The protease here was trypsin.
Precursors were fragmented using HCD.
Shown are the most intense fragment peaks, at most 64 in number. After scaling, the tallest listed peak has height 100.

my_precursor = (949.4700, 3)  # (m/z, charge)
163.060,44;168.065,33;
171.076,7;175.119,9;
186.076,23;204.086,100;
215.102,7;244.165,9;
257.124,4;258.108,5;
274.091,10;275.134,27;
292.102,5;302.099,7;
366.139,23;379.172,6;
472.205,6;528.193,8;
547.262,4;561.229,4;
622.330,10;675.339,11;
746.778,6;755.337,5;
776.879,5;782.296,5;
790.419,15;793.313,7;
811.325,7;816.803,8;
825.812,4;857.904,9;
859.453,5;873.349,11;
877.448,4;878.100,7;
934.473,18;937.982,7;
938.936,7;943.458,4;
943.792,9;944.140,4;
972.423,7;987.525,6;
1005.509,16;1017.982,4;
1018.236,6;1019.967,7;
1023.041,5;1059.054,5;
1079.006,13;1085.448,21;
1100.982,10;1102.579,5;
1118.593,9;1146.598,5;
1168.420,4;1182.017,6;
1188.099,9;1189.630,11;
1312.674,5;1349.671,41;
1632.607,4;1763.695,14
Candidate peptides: {"VDEGAGDSAAVASGGAQTLALAGSPAPSGHPK": "90%"}
Theoretical neutral mass: 2845.3842 Da
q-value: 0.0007
Marked peaks:
y2	244.165
y6	622.330
y8	790.419
y9	877.448
y10	934.473
y11	1005.509
y12	1118.593
y13	1189.630
y21^2	937.982
y22^2	987.525
y23^2	1023.041
y27^2	1188.099
y30^3	878.100
b2	215.102
b5	472.205
b10	873.349
b11	972.423
p-H2O^3	943.458
p-NH3^3	943.792
internal GAQ	257.124
internal EGA	258.108
internal DEG	302.099
internal PSGH	379.172
internal PAPSGH	547.262